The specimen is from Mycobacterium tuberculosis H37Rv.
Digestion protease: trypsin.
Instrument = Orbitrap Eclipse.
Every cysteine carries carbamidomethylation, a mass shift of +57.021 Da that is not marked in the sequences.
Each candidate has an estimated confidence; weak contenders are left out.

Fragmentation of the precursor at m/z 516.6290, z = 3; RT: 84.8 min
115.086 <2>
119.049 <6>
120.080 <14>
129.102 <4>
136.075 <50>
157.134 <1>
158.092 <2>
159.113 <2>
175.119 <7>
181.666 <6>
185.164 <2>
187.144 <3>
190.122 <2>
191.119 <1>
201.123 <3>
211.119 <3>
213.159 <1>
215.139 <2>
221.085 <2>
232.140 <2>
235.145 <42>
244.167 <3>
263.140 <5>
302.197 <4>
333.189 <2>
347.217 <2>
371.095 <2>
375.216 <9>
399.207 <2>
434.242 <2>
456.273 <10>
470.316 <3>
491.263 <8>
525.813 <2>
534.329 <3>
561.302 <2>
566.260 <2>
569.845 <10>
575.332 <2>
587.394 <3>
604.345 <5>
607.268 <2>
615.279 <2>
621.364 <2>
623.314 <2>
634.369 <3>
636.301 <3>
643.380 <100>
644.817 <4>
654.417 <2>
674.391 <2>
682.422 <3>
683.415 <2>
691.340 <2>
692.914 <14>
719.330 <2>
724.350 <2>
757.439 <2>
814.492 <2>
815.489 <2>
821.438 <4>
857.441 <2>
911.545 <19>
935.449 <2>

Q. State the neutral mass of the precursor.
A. 1546.865 Da. Working: subtract the proton mass 1.00728 from the m/z, then multiply by 3.

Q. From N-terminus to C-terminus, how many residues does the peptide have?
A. The peptide is 14 residues long.

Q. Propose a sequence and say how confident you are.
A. YVFARPPLLGTTGR [high, 99%]

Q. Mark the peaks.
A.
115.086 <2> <unassigned>
119.049 <6> <unassigned>
120.080 <14> <Imm-F>
129.102 <4> <unassigned>
136.075 <50> <Imm-Y>
157.134 <1> <unassigned>
158.092 <2> <y1-NH3>
159.113 <2> <unassigned>
175.119 <7> <y1>
181.666 <6> <unassigned>
185.164 <2> <unassigned>
187.144 <3> <unassigned>
190.122 <2> <unassigned>
191.119 <1> <unassigned>
201.123 <3> <unassigned>
211.119 <3> <unassigned>
213.159 <1> <unassigned>
215.139 <2> <unassigned>
221.085 <2> <unassigned>
232.140 <2> <y2>
235.145 <42> <a2>
244.167 <3> <unassigned>
263.140 <5> <b2>
302.197 <4> <unassigned>
333.189 <2> <y3>
347.217 <2> <unassigned>
371.095 <2> <unassigned>
375.216 <9> <internal FAR>
399.207 <2> <unassigned>
434.242 <2> <y4>
456.273 <10> <y9++>
470.316 <3> <unassigned>
491.263 <8> <y5>
525.813 <2> <y10-NH3++>
534.329 <3> <y10++>
561.302 <2> <unassigned>
566.260 <2> <unassigned>
569.845 <10> <y11++>
575.332 <2> <unassigned>
587.394 <3> <unassigned>
604.345 <5> <y6>
607.268 <2> <unassigned>
615.279 <2> <unassigned>
621.364 <2> <unassigned>
623.314 <2> <unassigned>
634.369 <3> <y12-H2O++>
636.301 <3> <unassigned>
643.380 <100> <y12++>
644.817 <4> <unassigned>
654.417 <2> <unassigned>
674.391 <2> <unassigned>
682.422 <3> <unassigned>
683.415 <2> <unassigned>
691.340 <2> <unassigned>
692.914 <14> <y13++>
719.330 <2> <unassigned>
724.350 <2> <unassigned>
757.439 <2> <unassigned>
814.492 <2> <y8>
815.489 <2> <y8 isotope>
821.438 <4> <unassigned>
857.441 <2> <unassigned>
911.545 <19> <y9>
935.449 <2> <unassigned>

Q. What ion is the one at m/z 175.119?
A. The peak at m/z 175.119 belongs to y1, i.e. the last residue (R), charge 1+.